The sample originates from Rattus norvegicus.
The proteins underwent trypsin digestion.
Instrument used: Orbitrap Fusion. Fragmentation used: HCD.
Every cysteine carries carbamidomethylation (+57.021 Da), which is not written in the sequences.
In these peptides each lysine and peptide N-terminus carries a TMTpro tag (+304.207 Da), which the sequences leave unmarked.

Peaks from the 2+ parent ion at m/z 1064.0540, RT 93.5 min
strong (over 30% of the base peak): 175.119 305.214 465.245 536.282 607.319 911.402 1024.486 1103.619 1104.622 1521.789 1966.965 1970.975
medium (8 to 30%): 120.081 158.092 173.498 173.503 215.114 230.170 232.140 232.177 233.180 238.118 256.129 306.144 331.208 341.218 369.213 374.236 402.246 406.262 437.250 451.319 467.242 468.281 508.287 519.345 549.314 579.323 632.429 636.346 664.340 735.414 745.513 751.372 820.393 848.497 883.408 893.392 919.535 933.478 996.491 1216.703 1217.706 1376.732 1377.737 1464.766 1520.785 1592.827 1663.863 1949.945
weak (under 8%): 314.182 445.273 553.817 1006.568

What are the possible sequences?
CAAGSCIPSAIVSFAVGR, probability 99%

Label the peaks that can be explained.
ion	m/z
b1+	465.245
y11+ 13C	1104.622
y11+	1103.619
b2+	536.282
b6+	911.402
b3+	607.319
b7+	1024.486
tag ion	305.214
y1+	175.119
a2+	508.287
a1+	437.250
y6+	636.346
internal IPSA	369.213
b4+	664.340
b5+	751.372
internal PSA	256.129
a6+	883.408
y2+	232.140
y4+	402.246
internal PSA-H2O	238.118
y7+	735.414
internal SFA	306.144
y5+	549.314
internal PSAIV	468.281
y3+	331.208
a7+	996.491
a3+	579.323
y15+	1520.785
y2-NH3+	215.114
y8+	848.497
y13+	1376.732
Imm-F	120.081
y1-NH3+	158.092
y9+	919.535
b6-H2O+	893.392
y12+	1216.703
y3-NH3+	314.182
y10+	1006.568

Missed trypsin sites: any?
Zero missed sites.

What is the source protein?
Modulator of VRAC current 1 (Mlc1, D4ABB2), residues 115 to 132.

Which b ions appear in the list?
b1, b2, b3, b4, b5, b6 and b7.